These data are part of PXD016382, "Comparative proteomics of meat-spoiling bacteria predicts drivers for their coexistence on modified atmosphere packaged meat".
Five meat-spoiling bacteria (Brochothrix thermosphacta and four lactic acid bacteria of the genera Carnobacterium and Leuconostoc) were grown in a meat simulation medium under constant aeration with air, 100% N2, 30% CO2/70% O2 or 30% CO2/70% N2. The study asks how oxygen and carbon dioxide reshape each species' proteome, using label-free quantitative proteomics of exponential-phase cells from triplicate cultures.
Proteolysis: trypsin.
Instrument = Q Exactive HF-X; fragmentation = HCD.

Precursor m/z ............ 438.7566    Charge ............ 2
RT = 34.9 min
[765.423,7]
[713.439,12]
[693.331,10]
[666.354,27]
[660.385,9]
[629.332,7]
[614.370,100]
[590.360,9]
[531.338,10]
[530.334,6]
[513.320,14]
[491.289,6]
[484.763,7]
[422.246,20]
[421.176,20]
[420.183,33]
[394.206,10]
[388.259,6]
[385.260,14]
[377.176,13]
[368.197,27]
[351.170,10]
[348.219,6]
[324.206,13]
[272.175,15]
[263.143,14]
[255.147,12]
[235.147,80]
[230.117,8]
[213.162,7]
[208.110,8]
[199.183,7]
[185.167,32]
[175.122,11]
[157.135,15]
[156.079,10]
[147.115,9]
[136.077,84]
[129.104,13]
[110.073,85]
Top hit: YVTQIPR
Conf.: 0.60
Other possibilities: YVTQLPR 0.35
I/L variants: identical fragment masses.
Neutral mass: 875.499 Da
Annotation (first sequence): 175.122 y1 +R, 272.175 y2 +P, 385.260 y3 +I, 513.320 y4 +Q, 614.370 y5 +T, 713.439 y6 +V, 263.143 b2 +YV, 255.147 y2-NH3, 348.219 y6-H2O(2+), 235.147 a2, 230.117 TQ internal, 136.077 imm Y